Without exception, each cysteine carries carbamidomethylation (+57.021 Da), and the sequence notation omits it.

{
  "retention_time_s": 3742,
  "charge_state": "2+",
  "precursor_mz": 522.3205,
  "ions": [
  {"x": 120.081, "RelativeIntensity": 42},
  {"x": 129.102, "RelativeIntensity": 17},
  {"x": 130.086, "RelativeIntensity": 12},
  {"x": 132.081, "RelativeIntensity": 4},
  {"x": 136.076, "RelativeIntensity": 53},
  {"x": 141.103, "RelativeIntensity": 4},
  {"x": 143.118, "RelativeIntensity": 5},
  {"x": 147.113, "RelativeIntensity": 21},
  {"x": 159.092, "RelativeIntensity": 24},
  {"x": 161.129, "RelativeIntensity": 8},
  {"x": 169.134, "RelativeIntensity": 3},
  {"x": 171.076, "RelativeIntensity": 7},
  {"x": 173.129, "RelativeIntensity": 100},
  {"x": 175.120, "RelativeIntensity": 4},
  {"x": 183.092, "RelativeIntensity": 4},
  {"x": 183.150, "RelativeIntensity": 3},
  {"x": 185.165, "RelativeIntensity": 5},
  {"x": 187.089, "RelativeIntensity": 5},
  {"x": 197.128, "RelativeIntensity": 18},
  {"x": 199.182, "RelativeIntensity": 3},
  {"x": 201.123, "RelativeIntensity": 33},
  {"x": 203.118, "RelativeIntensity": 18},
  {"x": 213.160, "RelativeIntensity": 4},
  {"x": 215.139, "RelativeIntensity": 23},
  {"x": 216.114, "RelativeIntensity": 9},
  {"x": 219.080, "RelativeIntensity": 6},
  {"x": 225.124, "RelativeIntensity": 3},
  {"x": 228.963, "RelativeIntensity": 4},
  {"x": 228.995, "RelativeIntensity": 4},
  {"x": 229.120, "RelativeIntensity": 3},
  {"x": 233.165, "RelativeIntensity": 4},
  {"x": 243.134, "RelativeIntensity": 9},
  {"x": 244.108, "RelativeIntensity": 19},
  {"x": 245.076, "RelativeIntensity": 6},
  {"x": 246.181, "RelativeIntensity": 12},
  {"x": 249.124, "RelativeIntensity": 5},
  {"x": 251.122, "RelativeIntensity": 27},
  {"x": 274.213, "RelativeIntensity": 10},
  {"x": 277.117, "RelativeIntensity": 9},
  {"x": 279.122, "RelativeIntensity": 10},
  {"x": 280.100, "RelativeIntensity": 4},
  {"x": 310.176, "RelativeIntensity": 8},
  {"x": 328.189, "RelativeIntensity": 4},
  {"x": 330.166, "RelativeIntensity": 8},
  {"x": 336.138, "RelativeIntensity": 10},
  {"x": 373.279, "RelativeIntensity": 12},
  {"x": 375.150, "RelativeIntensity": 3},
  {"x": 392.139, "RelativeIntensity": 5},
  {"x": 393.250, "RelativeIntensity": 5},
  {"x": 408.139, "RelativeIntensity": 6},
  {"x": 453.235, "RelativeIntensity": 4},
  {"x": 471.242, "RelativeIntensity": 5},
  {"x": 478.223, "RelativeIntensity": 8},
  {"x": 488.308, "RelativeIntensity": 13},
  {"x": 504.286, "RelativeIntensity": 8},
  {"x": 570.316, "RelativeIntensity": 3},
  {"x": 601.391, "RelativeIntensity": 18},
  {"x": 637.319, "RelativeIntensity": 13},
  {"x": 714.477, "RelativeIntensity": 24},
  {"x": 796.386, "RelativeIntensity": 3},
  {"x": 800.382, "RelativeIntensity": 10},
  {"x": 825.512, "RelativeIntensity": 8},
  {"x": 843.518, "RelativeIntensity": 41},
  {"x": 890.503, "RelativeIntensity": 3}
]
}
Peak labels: y1 at 147.113 | y2 at 246.181 | y5 at 601.391 | y6 at 714.477 | y7 at 843.518 | b2 at 201.123 | b3 at 330.166 | y1-H2O at 129.102 | y1-NH3 at 130.086 | y7-H2O at 825.512 | a2 at 173.129
Sequence: TVELVE(+14.02)LVK
Certainty: unlikely
Precursor neutral mass: 1042.626 Da

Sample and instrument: Cleaved with trypsin. For these measurements the instrument was Orbitrap Exploris 480 and fragmentation was done by HCD.